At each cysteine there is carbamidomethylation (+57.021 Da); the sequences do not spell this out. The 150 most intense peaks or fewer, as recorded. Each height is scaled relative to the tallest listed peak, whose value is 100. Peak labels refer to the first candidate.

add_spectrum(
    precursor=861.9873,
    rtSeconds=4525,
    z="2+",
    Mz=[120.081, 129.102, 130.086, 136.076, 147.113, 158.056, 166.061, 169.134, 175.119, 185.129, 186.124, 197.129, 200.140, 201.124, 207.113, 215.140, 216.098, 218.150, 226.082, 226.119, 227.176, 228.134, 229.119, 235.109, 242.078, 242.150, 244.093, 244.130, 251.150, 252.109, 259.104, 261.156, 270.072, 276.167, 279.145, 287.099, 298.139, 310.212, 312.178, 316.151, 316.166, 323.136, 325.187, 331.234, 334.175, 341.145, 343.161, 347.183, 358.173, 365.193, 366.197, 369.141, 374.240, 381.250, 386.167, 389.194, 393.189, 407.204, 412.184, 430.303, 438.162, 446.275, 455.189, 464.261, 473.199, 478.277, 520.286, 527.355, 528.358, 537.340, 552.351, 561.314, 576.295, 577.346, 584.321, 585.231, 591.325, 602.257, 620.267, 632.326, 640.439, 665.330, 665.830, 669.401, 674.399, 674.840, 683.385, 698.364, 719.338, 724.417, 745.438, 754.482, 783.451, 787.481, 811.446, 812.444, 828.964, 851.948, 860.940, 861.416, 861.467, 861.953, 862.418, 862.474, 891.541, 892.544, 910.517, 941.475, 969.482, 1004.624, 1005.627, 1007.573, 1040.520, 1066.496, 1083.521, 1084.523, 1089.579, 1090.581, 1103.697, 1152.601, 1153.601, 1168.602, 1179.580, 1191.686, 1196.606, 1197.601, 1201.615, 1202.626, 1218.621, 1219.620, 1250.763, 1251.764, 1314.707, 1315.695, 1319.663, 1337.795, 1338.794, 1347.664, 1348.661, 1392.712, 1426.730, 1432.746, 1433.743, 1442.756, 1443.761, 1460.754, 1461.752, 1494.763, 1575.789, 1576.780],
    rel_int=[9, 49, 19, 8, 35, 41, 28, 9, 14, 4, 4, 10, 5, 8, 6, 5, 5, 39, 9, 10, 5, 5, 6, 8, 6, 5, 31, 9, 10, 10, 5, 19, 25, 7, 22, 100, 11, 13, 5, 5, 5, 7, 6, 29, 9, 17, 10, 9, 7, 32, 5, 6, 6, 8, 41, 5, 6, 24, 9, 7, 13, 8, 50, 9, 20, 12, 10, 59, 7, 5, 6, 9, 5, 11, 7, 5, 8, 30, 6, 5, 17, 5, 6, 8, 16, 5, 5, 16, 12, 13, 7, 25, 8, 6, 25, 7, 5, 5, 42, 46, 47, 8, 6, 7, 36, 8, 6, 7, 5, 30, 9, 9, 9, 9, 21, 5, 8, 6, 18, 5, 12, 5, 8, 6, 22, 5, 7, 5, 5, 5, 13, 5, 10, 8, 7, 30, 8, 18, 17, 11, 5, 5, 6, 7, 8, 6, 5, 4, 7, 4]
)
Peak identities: 120.081 [F immonium], 129.102 [y1-H2O+], 130.086 [y1-NH3+], 147.113 [y1+], 158.056 [b1+], 169.134 [int. PV-CO], 185.129 [int. LA], 197.129 [int. PV], 200.140 [y2-H2O+], 201.124 [y2-NH3+], 207.113 [int. SF-CO], 218.150 [y2+], 228.134 [int. NL], 229.119 [int. EV], 235.109 [int. SF], 251.150 [int. IH], 252.109 [int. HN], 259.104 [a2+], 270.072 [b2-NH3+], 287.099 [b2+], 298.139 [int. EVS-H2O], 310.212 [int. LPV], 316.151 [int. EVS], 316.166 [int. VSF-H2O], 325.187 [int. NLP], 331.234 [y3+], 334.175 [int. VSF], 358.173 [a3+], 365.193 [int. IHN], 366.197 [int. IHN 13C], 369.141 [b3-NH3+], 381.250 [int. PVLA], 386.167 [b3+], 430.303 [y4+], 446.275 [y8++], 455.189 [b4-H2O+], 464.261 [int. VIHN], 473.199 [b4+], 478.277 [int. IHNL], 527.355 [y5+], 528.358 [y5+ 13C], 552.351 [y10++], 602.257 [b5-H2O+], 620.267 [b5+], 640.439 [y6+], 669.401 [y12++], 719.338 [b6+], 754.482 [y7+], 783.451 [y14++], 891.541 [y8+], 892.544 [y8+ 13C], 969.482 [b8+], 1004.624 [y9+], 1005.627 [y9+ 13C], 1066.496 [b9-NH3+], 1083.521 [b9+], 1084.523 [b9+ 13C], 1103.697 [y10+], 1179.580 [b10-NH3+], 1196.606 [b10+], 1197.601 [b10+ 13C], 1250.763 [y11+], 1251.764 [y11+ 13C], 1337.795 [y12+], 1338.794 [y12+ 13C]
First choice: (+43.01)-NEVSFVIHNLPVLAK, secure, 99%
Modified residues: carbamylation on the N-terminus; Calculated mass: 1721.9465 Da; Explained intensity: 56%; Source protein: Selenide, water dikinase 1 (SEPHS1, P49903); Protein's organism: Homo sapiens; Measured neutral mass: 1721.960 Da; Residues whose order the peaks leave open: none

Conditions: The biological source of the sample is Homo sapiens. Conditions of this sample: clinical group: histologically normal; time: adult; material: natural killer cells; extract: basic reversed-phase peptide fractionation; method: basic reversed-phase fractionation, LTQ Orbitrap Elite; fraction: 14. Digest: trypsin. The data were collected using HCD fragmentation.